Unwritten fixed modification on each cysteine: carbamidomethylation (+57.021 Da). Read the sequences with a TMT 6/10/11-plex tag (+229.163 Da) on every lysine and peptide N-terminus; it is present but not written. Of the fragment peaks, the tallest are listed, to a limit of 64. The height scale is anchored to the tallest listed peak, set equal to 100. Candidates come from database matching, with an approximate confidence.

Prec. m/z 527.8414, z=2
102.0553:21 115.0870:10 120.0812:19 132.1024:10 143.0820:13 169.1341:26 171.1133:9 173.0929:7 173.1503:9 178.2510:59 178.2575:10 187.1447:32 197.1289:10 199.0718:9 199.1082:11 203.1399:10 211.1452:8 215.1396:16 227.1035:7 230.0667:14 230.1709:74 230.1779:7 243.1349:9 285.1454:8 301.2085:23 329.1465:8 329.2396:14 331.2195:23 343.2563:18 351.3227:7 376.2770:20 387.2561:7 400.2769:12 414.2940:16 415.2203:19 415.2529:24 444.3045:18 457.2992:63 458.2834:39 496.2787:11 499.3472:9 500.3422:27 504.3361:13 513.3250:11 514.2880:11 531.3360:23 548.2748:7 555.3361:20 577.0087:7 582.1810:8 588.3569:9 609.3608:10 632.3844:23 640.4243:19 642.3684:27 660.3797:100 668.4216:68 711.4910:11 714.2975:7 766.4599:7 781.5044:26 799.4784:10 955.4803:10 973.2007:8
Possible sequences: {"VEPLIAAL": "99%"}
Mods: only the fixed ones; Calculated mass: 1053.6637 Da; Error: +4.3 ppm; Matched intensity: 28%; Backbone bonds with an ion: 7 of 7; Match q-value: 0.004; From protein: Sulfite reductase, dissimilatory-type beta subunit (Dhaf_0253, B8G0Q2); Position in protein: 96-103; Residues the ladder does not order: none
Explained peaks:
230.17	intact tag
668.42	b(4)
458.28	b(2)
500.34	y(5)
781.50	b(5)
102.06	immonium E
555.34	b(3)
640.42	a(4)
329.24	b(1)
203.14	y(2)
132.10	y(1)

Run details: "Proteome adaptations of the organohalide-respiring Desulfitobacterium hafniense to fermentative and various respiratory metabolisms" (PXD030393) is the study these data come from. Sample source (organism): Desulfitobacterium hafniense DCB-2. Sample details: strain: DCB-2; material: cells; extract: OFF-Gel peptide fraction; fraction: 01. The peptides result from digestion with trypsin. Instrument and fragmentation method: Orbitrap Fusion Lumos, HCD.